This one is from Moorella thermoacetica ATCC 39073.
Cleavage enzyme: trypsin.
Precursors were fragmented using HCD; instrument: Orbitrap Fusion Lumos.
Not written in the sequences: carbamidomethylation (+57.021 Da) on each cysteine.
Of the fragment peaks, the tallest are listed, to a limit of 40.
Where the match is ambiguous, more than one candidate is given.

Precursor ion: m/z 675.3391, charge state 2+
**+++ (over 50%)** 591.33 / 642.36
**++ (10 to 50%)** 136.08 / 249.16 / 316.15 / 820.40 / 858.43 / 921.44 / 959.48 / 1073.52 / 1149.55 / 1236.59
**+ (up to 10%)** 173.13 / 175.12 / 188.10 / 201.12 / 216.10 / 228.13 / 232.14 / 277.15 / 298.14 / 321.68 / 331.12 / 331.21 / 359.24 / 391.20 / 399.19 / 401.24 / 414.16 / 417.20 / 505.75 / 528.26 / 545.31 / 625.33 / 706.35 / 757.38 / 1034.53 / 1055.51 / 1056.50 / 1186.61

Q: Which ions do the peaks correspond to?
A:
- 175.12: y1
- 232.14: y2
- 331.21: y3
- 591.33: y5
- 706.35: y6
- 820.40: y7
- 921.44: y8
- 1034.53: y9
- 1149.55: y10
- 1236.59: y11
- 201.12: b2
- 316.15: b3
- 298.14: b3-18
- 173.13: a2
- 188.10: internal-TN-28
- 216.10: internal-TN
- 331.12: internal-TND
- 417.20: internal-SDIT
- 136.08: imm. Y

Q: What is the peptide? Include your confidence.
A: ISDITNDPYVGR - 0.99
Looks chimeric with: YLNTTDPGELAR [z=2] - b2 277.15, y3 359.24, b3 391.20, y5 545.31, y6 642.36, y7 757.38, y8 858.43, y9 959.48, y10 1073.52, y11 1186.61